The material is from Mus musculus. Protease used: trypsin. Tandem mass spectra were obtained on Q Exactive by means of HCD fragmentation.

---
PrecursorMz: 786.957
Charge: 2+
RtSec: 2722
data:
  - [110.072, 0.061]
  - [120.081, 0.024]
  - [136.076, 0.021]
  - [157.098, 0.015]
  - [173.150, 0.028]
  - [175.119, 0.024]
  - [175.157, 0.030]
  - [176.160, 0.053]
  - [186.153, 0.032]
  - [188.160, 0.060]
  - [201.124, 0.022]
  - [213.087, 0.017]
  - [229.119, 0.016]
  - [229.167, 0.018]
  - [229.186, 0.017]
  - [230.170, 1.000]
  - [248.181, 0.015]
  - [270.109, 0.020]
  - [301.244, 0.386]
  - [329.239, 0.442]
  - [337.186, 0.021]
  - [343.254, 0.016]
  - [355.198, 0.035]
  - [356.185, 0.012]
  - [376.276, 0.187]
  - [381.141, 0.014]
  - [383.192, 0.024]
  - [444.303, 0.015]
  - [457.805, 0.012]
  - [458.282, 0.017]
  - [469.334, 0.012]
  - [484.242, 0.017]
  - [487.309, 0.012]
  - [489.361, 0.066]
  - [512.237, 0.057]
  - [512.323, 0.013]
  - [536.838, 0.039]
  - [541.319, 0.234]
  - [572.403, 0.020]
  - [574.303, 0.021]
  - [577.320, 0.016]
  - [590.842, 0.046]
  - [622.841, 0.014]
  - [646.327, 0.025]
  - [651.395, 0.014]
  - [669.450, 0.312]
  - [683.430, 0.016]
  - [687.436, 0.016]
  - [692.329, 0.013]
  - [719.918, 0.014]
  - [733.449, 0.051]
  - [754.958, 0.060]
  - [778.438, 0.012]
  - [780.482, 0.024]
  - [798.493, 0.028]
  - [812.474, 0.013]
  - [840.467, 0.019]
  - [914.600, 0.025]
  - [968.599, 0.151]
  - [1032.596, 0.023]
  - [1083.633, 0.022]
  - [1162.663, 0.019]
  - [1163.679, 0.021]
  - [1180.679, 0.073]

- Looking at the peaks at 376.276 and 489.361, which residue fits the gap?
  gap=113.085; residue=leucine or isoleucine (L/I); residue mass=113.084

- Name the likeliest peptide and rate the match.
  (tmt)-VPN(deam)GIEPM(ox)LK(tmt)
Reliability: 90%

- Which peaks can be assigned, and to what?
  cleaved tag (230.17) | internal PN(deam)G (270.11) | a1 (301.24) | b1 (329.24) | y1 (376.28) | internal PN(deam)GI (383.19) | y2 (489.36) | internal PN(deam)GIE (512.24) | b3 (541.32) | y9-64(2+) (590.84) | y9(2+) (622.84) | y4-64 (669.45) | y4 (733.45) | precursor-64(2+) (754.96) | precursor-17(2+) (778.44) | y5-64 (798.49) | a6 (812.47) | b6 (840.47) | y7-64 (968.60) | y7 (1032.60) | y9-64 (1180.68)

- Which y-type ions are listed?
  y1, y2, y4, y7 and y9.

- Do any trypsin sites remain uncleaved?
  No.